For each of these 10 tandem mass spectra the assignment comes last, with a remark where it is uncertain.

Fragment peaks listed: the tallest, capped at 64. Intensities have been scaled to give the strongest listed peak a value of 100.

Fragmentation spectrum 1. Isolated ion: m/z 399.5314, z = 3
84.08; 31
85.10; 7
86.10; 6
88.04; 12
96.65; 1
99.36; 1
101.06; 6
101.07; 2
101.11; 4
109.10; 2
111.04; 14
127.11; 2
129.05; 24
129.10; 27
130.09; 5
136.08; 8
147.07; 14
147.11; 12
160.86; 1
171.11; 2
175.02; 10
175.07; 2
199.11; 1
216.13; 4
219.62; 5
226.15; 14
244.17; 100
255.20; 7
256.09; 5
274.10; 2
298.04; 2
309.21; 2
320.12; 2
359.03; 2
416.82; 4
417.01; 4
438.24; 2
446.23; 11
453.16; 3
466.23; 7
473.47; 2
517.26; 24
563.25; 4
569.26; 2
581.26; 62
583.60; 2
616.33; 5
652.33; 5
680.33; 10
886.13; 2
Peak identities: 244.17 y2 | 581.26 b5 | 84.08 immonium K-NH3 | 129.10 y1-H2O | 517.26 y5 | 226.15 y2-H2O | 88.04 immonium D | 147.11 y1 | 446.23 y4 | 680.33 b6 | 136.08 immonium Y | 466.23 b4 | 130.09 y1-NH3 | 256.09 int. ASD-H2O | 616.33 y6 | 652.33 a6 | 563.25 b5-H2O | 216.13 b2 | 101.11 a1 | 453.16 int. SSYD | 175.07 int. SS | 274.10 int. ASD | 171.11 int. VA | 438.24 a4 | 199.11 b2-NH3
Proposed sequence: KSSYDVASDPK
Match confidence: 0.99
Precursor error: +0.2 ppm | Backbone bonds with an ion: 7 of 10 | Protein: Peptidoglycan hydrolase (SAMN05444388_11381, A0A1M5UBY8) | Order taken from the database: K1-S2, S3-Y4, S8-D9

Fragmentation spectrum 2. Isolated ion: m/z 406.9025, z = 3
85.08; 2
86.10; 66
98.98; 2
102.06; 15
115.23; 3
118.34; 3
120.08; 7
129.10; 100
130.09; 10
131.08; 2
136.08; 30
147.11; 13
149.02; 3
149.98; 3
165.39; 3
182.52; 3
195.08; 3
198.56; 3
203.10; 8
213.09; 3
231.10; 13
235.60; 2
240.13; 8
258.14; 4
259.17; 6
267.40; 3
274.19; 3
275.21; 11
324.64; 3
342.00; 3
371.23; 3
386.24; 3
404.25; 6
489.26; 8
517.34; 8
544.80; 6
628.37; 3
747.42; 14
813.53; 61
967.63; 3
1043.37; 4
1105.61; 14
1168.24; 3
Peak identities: 129.10 y1-H2O | 86.10 immonium L/I | 102.06 immonium E | 747.42 y6 | 1105.61 y9 | 147.11 y1 | 275.21 y2 | 130.09 y1-NH3 | 489.26 y8^2 | 517.34 y4 | 259.17 y4^2 | 404.25 y3 | 544.80 y9-NH3^2 | 371.23 int. IEK | 628.37 y5-H2O | 386.24 y3-H2O
Proposed sequence: IKTETEIEKK
Match confidence: 0.99
Precursor error: -0.9 ppm | Backbone bonds with an ion: 7 of 9 | Protein: Protein involved in gliding motility SprD (SAMN05444388_108159, A0A1M5RII7) | Order taken from the database: T3-E4, T5-E6

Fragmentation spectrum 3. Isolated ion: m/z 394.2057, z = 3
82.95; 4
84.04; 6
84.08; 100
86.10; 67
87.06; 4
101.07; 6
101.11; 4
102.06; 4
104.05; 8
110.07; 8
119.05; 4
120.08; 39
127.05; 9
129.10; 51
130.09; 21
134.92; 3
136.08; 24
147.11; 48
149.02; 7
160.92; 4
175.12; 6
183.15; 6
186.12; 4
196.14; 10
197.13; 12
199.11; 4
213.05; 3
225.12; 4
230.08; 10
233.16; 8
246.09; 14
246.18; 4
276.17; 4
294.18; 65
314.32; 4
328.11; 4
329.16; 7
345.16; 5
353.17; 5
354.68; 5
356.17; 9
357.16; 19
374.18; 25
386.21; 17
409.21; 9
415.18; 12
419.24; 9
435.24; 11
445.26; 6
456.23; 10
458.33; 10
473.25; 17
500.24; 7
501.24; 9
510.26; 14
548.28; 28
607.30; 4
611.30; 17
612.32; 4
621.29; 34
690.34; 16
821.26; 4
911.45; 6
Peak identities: 84.08 immonium K-NH3 | 294.18 y2 | 129.10 y1-H2O | 147.11 y1 | 120.08 immonium F | 374.18 b3 | 130.09 y1-NH3 | 357.16 b3-NH3 | 473.25 b4 | 611.30 y5 | 690.34 y6-H2O | 510.26 y4 | 415.18 int. PTTD | 456.23 b4-NH3 | 356.17 b3-H2O | 409.21 y3 | 104.05 immonium M | 445.26 a4 | 354.68 y6^2 | 345.16 int. MNV | 101.11 a1 | 276.17 y2-H2O | 87.06 immonium N
Proposed sequence: KMNVPTTDFK
Match confidence: 0.99
Precursor error: -0.4 ppm | Backbone bonds with an ion: 7 of 9 | Protein: DUF541 domain-containing protein (SAMN05444388_11433, A0A1M6XYU0) | Order taken from the database: K1-N3

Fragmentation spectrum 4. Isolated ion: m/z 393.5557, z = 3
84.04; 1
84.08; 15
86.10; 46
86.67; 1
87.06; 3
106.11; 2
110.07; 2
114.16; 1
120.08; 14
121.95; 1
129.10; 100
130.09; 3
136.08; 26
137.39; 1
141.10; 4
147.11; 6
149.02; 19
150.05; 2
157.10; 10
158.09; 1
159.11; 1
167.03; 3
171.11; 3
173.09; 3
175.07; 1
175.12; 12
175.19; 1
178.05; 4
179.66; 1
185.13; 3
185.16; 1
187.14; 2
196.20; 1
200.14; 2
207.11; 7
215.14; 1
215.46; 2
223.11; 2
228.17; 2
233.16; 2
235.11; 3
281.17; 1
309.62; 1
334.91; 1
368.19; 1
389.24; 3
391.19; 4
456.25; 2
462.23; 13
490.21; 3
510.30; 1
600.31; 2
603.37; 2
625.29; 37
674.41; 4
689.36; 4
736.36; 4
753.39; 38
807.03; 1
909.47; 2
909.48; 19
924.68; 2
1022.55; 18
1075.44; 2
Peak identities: 129.10 a2 | 86.10 immonium L/I | 753.39 y6 | 625.29 y5 | 136.08 immonium Y | 909.48 y8 | 1022.55 y9 | 84.08 immonium K-NH3 | 462.23 y4 | 175.12 y1 | 157.10 b2 | 207.11 int. YA-CO | 736.36 y6-NH3 | 391.19 y3 | 171.11 int. IG | 235.11 int. YA | 173.09 int. AT | 228.17 int. VK | 368.19 y6-H2O^2 | 158.09 y1-NH3
Proposed sequence: GVIGVKYATDR
Match confidence: 0.99
Precursor error: -0.2 ppm | Backbone bonds with an ion: 7 of 10 | Protein: DUF1573 domain-containing protein (SAMN05444388_101189, A0A1M5FZN7) | Order taken from the database: G1-V2, G4-V5, T9-D10

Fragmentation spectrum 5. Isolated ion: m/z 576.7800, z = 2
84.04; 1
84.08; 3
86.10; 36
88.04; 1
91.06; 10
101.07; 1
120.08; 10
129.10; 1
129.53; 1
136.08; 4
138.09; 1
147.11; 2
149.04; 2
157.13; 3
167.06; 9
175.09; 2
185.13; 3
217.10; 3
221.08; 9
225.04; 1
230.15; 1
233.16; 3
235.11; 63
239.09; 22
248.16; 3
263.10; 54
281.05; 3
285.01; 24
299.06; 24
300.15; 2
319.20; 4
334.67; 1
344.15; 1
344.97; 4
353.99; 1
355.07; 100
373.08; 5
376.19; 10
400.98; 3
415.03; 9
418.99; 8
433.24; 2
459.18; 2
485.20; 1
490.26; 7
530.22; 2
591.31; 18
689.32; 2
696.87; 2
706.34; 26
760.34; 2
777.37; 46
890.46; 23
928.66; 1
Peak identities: 235.11 a2 | 263.10 b2 | 777.37 y8 | 86.10 immonium L/I | 706.34 y7 | 890.46 y9 | 591.31 y6 | 120.08 immonium F | 376.19 b3 | 490.26 y5 | 319.20 y3 | 84.08 immonium K-NH3 | 157.13 int. LA-CO | 185.13 int. LA | 248.16 y2 | 300.15 int. LAD | 433.24 y4 | 147.11 y1 | 760.34 y8-NH3 | 230.15 y2-H2O | 129.10 y1-H2O | 88.04 a1 | 344.15 int. TGNA
Proposed sequence: DFLADTGNATK
Match confidence: 0.99
Precursor error: -0.4 ppm | Backbone bonds with an ion: 9 of 10 | Protein: Thioredoxin-related protein-like protein (Fjoh_2780, A5FG66) | Order taken from the database: D1-F2

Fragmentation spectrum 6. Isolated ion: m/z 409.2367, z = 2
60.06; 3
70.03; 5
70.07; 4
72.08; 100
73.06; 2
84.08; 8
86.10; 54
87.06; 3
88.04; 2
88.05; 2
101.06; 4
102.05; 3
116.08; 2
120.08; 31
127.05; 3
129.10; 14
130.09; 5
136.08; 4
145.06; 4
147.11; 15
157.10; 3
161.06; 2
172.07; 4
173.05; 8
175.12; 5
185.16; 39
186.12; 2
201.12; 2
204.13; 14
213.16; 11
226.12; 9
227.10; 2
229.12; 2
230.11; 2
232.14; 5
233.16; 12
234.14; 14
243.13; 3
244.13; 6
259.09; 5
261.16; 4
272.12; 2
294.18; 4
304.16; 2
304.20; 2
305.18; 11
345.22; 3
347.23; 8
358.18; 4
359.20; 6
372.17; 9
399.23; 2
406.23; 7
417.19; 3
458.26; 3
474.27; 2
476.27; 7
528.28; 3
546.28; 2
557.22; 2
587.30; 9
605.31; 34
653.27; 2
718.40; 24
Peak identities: 72.08 immonium V | 86.10 immonium L/I | 185.16 a2 | 605.31 y5 | 718.40 y6 | 147.11 y1 | 129.10 y1-H2O | 234.14 y2 | 213.16 b2 | 587.30 y5-H2O | 84.08 immonium K-NH3 | 347.23 y3 | 476.27 y4 | 259.09 int. EE | 130.09 y1-NH3 | 243.13 int. LE | 458.26 y4-H2O | 102.05 immonium E | 201.12 int. LS
Proposed sequence: VLEELSK
Match confidence: 0.60
Runners-up: VLEEISK [0.40]
I/L variants: identical fragment masses.

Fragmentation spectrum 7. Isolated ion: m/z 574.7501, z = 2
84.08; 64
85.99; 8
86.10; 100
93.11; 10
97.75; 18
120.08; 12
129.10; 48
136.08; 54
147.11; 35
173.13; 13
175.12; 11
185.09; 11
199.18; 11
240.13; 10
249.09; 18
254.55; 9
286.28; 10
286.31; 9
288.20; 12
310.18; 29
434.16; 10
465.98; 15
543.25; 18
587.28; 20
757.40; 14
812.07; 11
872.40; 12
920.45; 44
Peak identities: 86.10 immonium L/I | 84.08 immonium K-NH3 | 136.08 immonium Y | 129.10 y1-H2O | 147.11 y1 | 310.18 y2 | 587.28 y4 | 249.09 a2
Proposed sequence: M(+15.99)EDGLYNYK
Match confidence: 0.99
Precursor error: +0.1 ppm | Backbone bonds with an ion: 3 of 8 | Protein: Alkaline phosphatase (SAMN05444388_104403, A0A1M5N3B6) | Order taken from the database: M1-L5, Y6-N7

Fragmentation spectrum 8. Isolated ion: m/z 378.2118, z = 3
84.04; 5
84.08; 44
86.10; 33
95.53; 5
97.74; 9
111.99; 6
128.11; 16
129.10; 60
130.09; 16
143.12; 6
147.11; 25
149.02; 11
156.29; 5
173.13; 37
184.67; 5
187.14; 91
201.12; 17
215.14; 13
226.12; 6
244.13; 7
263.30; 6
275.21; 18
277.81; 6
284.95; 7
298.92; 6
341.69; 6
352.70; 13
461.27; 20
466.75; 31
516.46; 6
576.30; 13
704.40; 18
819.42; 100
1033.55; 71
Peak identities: 819.42 y7 | 187.14 int. TI-CO | 1033.55 y9 | 129.10 y1-H2O | 84.08 immonium K-NH3 | 173.13 a2 | 86.10 immonium L/I | 466.75 y8^2 | 147.11 y1 | 461.27 y4 | 275.21 y2 | 704.40 y6 | 201.12 b2 | 130.09 y1-NH3 | 215.14 int. TI | 576.30 y5 | 352.70 y6^2 | 244.13 int. DK | 84.04 immonium E-H2O
Proposed sequence: VTIDKDGEKK
Match confidence: 0.99
Precursor error: +0.0 ppm | Backbone bonds with an ion: 8 of 9 | Order taken from the database: G7-E8

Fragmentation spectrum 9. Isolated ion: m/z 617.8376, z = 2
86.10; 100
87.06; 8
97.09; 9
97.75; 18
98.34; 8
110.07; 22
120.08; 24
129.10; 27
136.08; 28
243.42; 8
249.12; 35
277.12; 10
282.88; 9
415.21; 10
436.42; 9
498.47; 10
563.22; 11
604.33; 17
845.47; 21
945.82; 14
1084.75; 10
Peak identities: 86.10 immonium L/I | 249.12 a2 | 129.10 y1-H2O | 120.08 immonium F | 845.47 y8 | 604.33 y6 | 277.12 b2
Proposed sequence: EFIIQSGIEAK
Match confidence: 0.90
Precursor error: +0.1 ppm | Backbone bonds with an ion: 3 of 10 | Protein: Outer membrane protein OmpA (SAMN05444388_10515, A0A1M5NJH2) | Order taken from the database: E1-F2, I4-Q5, S6-K11

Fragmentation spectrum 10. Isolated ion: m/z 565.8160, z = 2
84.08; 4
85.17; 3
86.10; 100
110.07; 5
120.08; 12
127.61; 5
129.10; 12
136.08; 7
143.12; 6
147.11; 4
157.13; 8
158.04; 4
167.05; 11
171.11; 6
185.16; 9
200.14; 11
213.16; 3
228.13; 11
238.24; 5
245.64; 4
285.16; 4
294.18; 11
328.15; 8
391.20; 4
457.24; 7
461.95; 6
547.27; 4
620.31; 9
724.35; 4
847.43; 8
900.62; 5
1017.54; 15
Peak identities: 86.10 immonium L/I | 1017.54 y8 | 120.08 immonium F | 129.10 y1-H2O | 294.18 y2 | 200.14 int. LN-CO | 228.13 int. LN | 620.31 y4 | 847.43 y6 | 457.24 y3 | 136.08 immonium Y | 171.11 b2 | 143.12 a2 | 84.08 immonium K-NH3 | 391.20 int. NIY | 147.11 y1 | 285.16 int. GLN
Proposed sequence: LGLNIYYFK
Match confidence: 0.99
Precursor error: +0.2 ppm | Backbone bonds with an ion: 7 of 8 | Protein: Uncharacterized protein (Fjoh_2689, A5FGF4) | Order taken from the database: N4-I5

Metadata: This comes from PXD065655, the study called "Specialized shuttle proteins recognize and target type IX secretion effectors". The sample is from Flavobacterium johnsoniae. Digestion: trypsin. The data come from Q Exactive Plus. Fragments with a clear isotope pattern were recalculated as singly charged ions.